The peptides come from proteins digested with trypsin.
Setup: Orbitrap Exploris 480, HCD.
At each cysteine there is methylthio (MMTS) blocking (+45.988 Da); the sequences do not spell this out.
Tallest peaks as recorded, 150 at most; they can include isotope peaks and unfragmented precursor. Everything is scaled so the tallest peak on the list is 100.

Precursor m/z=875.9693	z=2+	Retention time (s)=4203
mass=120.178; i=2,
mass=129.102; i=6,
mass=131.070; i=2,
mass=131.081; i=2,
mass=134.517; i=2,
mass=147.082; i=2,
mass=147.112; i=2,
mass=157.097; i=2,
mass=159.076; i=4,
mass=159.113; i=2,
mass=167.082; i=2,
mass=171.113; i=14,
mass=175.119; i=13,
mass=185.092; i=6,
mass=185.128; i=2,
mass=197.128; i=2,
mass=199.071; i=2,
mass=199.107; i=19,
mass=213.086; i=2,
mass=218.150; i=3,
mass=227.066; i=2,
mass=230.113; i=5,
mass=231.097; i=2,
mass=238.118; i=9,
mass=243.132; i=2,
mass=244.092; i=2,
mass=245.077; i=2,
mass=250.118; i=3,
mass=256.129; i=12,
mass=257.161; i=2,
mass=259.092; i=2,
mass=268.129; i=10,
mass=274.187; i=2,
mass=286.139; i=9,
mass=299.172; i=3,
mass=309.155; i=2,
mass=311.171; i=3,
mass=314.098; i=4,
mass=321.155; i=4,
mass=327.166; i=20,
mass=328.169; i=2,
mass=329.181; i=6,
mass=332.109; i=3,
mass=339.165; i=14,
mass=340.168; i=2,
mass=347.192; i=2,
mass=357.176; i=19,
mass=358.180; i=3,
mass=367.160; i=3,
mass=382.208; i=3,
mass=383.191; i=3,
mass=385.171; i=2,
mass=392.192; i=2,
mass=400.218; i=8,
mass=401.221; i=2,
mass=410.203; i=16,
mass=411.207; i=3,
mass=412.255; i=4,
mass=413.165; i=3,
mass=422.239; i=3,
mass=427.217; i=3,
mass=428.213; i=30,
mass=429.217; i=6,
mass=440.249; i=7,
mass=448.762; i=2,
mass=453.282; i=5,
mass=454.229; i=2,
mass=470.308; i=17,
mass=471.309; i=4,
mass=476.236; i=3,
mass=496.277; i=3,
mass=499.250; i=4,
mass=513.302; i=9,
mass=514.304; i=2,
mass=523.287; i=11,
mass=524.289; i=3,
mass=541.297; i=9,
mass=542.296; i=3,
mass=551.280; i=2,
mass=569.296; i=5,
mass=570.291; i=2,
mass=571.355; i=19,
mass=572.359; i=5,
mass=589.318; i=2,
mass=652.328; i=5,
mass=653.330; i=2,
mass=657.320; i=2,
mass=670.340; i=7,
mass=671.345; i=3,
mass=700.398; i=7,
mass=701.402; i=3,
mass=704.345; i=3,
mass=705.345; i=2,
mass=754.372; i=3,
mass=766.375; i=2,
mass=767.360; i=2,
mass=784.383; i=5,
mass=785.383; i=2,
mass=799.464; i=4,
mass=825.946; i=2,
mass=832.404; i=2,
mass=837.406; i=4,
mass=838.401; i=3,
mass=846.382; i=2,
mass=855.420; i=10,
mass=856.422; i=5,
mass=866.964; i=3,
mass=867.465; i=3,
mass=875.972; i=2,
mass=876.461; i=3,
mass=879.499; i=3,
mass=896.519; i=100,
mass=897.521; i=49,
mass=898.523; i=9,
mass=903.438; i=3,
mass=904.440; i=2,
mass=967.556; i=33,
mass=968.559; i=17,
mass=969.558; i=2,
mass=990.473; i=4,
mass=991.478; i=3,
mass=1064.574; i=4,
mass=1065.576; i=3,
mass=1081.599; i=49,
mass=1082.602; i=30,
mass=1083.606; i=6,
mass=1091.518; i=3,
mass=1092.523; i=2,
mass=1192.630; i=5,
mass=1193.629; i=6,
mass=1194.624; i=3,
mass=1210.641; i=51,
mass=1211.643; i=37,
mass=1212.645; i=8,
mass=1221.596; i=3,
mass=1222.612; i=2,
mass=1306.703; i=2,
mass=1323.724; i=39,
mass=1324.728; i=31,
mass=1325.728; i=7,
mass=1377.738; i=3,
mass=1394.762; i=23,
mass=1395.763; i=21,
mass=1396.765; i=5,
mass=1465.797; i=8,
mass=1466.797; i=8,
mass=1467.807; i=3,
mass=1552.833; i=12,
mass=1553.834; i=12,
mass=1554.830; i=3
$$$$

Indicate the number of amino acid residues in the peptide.
17 amino acid residues.

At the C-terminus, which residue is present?
R (arginine).

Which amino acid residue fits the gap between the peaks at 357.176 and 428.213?
The gap comes to 71.037. The residue that fits is alanine (A), residue mass 71.037.

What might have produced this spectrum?
TPSAALENAPVETPVVR
Probability: 0.99

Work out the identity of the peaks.
175.119  y1
274.187  y2
470.308  y4
571.355  y5
700.398  y6
799.464  y7
896.519  y8
448.762  y8^2
967.556  y9
1081.599  y10
1210.641  y11
1323.724  y12
1394.762  y13
1465.797  y14
1552.833  y15
199.107  b2
286.139  b3
357.176  b4
428.213  b5
541.297  b6
670.340  b7
784.383  b8
855.420  b9
257.161  y2-NH3
453.282  y4-NH3
879.499  y8-NH3
440.249  y8-NH3^2
1064.574  y10-NH3
1192.630  y11-H2O
1306.703  y12-NH3
1377.738  y13-NH3
268.129  b3-H2O
339.165  b4-H2O
410.203  b5-H2O
523.287  b6-H2O
652.328  b7-H2O
766.375  b8-H2O
767.360  b8-NH3
837.406  b9-H2O
171.113  a2
329.181  a4
400.218  a5
513.302  a6
866.964  parent-H2O^2
875.972  parent^2
131.081  internal-SA-CO
157.097  internal-PS-CO
159.076  internal-SA
167.082  internal-PS-H2O
185.092  internal-PS
185.128  internal-AL
197.128  internal-PV
213.086  internal-ET-H2O
230.113  internal-SAA
231.097  internal-ET
238.118  internal-PSA-H2O
243.132  internal-LE
244.092  internal-EN
256.129  internal-PSA
327.166  internal-PSAA
382.208  internal-NAPV
427.217  internal-PVET
569.296  internal-PSAALE
328.169  internal-PSAA+i
340.168  b4-H2O+i
358.180  b4+i
401.221  a5+i
411.207  b5-H2O+i
429.217  b5+i
471.309  y4+i
514.304  a6+i
524.289  b6-H2O+i
542.296  b6+i
572.359  y5+i
653.330  b7-H2O+i
671.345  b7+i
701.402  y6+i
785.383  b8+i
856.422  b9+i
867.465  parent-H2O^2+i
897.521  y8+i
898.523  y8+2i
968.559  y9+i
969.558  y9+2i
1065.576  y10-NH3+i
1082.602  y10+i
1083.606  y10+2i
1193.629  y11-H2O+i
1194.624  y11-H2O+2i
1211.643  y11+i
1212.645  y11+2i
1324.728  y12+i
1325.728  y12+2i
1395.763  y13+i
1396.765  y13+2i
1466.797  y14+i
1467.807  y14+2i
1553.834  y15+i
1554.830  y15+2i
Likely co-fragmented peptide: EDSVETSAKEEAEETSAQDLEEAK (3+), giving y1 147.112, y2 218.150, b2 245.077, b3 332.109, y3 347.192, y4 476.236, y5 589.318, y6 704.345, y7 832.404, y8 903.438, y9 990.473, y10 1091.518